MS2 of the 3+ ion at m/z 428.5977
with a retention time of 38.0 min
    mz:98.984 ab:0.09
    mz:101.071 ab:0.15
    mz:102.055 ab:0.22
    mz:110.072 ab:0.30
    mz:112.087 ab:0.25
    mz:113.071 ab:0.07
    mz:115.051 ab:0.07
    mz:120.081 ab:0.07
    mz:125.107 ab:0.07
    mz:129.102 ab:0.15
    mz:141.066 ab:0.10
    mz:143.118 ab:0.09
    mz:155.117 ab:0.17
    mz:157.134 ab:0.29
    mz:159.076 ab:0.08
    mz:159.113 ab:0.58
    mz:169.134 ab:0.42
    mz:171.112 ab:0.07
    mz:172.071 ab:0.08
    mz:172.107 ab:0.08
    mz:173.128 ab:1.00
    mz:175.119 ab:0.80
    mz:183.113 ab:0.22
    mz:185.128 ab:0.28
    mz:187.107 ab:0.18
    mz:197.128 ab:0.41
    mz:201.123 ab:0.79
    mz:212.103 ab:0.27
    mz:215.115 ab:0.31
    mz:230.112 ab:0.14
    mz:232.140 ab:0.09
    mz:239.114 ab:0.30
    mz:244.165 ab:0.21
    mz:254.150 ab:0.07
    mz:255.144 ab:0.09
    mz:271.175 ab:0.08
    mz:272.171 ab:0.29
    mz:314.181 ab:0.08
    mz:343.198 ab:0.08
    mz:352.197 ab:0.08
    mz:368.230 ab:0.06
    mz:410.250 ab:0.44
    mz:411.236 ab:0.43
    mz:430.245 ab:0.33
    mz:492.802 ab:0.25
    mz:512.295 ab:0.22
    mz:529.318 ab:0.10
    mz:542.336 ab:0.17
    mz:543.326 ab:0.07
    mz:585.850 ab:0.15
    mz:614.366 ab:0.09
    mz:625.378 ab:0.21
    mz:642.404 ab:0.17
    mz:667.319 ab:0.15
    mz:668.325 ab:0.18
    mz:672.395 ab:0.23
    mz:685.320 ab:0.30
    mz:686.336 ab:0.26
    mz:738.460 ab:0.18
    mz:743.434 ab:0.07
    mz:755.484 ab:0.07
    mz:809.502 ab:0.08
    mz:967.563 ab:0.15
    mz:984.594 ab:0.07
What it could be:
1. LSVGTALITRPR (secure)
Chemical formula: C56H102N18O16 | Precursor mass error: -0.7 ppm | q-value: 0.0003 | Precursor neutral mass: 1282.771 Da
Peak identities: 112.087 = Imm-R-NH3, 173.128 = a2, 175.119 = y1, 183.113 = b2-H2O, 201.123 = b2, 212.103 = internal-GTA-H2O, 230.112 = internal-GTA, 255.144 = y2-NH3, 272.171 = y2, 343.198 = internal-GTAL, 492.802 = y9 2+, 512.295 = y4-NH3, 529.318 = y4, 542.336 = y10 2+, 585.850 = y11 2+, 625.378 = y5-NH3, 642.404 = y5, 738.460 = y6-NH3, 755.484 = y6, 809.502 = y7-NH3, 967.563 = y9-NH3, 984.594 = y9

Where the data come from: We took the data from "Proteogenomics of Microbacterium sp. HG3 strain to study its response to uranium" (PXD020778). The material is from Microbacterium sp. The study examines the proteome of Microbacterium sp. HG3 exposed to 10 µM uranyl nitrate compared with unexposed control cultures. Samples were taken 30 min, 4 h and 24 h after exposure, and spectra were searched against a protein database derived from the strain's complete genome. Sample conditions: strain: HG3. Digest: trypsin. The mass spectrometer used for acquisition was Q Exactive HF.